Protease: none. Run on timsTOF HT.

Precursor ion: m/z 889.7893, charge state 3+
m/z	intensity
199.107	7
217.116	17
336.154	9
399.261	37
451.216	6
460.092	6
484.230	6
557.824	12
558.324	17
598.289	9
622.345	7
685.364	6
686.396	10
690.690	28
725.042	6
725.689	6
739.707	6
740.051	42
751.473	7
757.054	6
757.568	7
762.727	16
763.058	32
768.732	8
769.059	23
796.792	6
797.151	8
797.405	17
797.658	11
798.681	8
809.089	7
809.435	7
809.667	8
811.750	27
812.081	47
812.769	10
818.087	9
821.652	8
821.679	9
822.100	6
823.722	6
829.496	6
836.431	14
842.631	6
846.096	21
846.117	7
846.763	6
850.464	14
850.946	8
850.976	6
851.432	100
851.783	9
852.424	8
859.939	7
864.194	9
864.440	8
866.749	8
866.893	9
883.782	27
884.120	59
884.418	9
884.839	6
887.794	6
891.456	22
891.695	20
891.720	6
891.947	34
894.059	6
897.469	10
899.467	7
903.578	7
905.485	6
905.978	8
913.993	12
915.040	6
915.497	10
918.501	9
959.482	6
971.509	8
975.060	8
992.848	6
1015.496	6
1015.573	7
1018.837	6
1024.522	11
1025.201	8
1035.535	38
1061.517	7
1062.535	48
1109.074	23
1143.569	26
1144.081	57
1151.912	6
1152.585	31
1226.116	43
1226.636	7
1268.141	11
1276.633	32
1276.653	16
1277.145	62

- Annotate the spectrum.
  {"y2 +TP": 217.116, "y4 +SF": 451.216, "y5 +F": 598.289, "b9": 829.496, "b10 +W": 1015.573, "b11^2 +V": 557.824, "b12^2 +E": 622.345, "b13^2 +K": 686.396, "b17^2": 913.993, "b18^2 +D": 971.509, "b19^2 +Q": 1035.535, "b20^2 +F": 1109.074, "b21^2 +S": 1152.585, "b22^2 +F": 1226.116, "b23^2 +T": 1276.653, "y2-H2O": 199.107, "b12-NH3": 1226.636, "b17-NH3^2": 905.485, "b21-H2O^2": 1143.569, "b21-NH3^2": 1144.081, "b23-NH3^2": 1268.141, "precursor-H2O^3": 883.782, "precursor-NH3^3": 884.120, "internal SFT": 336.154, "b17-NH3^2 13C": 905.978}

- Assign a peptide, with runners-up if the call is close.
  1) AFIKAGLGAWVEKPTEQDQFSFTP (firm, 99%)